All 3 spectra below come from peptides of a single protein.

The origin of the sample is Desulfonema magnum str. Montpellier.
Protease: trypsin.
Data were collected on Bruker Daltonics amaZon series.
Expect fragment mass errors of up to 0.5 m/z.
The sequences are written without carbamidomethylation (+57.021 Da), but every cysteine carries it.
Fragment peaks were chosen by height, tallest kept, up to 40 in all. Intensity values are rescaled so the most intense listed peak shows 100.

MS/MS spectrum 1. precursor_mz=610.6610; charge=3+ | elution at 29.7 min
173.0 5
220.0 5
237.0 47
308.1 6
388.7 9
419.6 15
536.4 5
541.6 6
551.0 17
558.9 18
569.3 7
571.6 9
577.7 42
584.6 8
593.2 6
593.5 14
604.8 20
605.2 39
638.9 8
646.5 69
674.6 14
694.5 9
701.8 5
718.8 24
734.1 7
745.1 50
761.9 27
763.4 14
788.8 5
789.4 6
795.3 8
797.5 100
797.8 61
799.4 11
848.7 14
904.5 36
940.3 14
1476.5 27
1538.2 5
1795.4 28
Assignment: VHASSGTTGKPITGPYTR 99%
What each peak is: y4 (536.4), y5 (593.5), y6 (694.5), y8 (904.5), y12^2 (646.5), y14^2 (718.8), y15^2 (761.9), y16^2 (797.5), y17^3 (577.7), b2 (237.0), b3 (308.1), b12^2 (569.3), y7-18 (789.4), b14-18^2 (638.9), prec-18^3 (604.8)

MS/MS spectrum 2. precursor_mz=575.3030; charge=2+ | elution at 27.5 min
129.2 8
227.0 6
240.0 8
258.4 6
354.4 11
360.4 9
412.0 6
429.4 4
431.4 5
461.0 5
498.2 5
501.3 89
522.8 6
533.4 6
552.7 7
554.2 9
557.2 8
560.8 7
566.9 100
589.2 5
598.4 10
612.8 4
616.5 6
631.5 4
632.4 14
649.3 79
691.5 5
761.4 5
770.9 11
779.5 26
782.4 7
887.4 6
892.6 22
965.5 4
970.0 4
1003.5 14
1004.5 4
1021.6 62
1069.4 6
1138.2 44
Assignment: KEIYDAGPEK 99%
What each peak is: y5 (501.3), y6 (616.5), y7 (779.5), y8 (892.6), y9 (1021.6), b5 (649.3), b9 (1003.5), y1-18 (129.2), y6-18 (598.4), y7-18 (761.4), b3-17 (354.4), b5-18 (631.5), b5-17 (632.4)

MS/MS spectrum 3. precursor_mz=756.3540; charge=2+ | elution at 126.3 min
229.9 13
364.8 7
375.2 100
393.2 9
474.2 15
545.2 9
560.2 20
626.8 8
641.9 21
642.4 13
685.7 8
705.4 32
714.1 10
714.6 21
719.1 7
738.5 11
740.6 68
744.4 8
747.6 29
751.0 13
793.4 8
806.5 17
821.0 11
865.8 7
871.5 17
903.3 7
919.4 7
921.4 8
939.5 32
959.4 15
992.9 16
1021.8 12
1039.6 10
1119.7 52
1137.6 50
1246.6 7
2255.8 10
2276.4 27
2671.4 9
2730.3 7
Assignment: DNYPFGLCAVPMK 99%
What each peak is: y3 (375.2), y4 (474.2), y5 (545.2), y6 (705.4), y10 (1119.7), y10^2 (560.2), y11^2 (641.9), b2 (229.9), b3 (393.2), b10 (1137.6), a8 (939.5), prec-18^2 (747.6)

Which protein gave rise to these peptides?
Phenylacetate-coenzyme A ligase (dnm_055680, A0A975BPV6).

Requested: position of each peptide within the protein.
DNYPFGLCAVPMK (70-82), VHASSGTTGKPITGPYTR (87-104), KEIYDAGPEK (377-386).

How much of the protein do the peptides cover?
9% coverage, from 41 of 433 residues.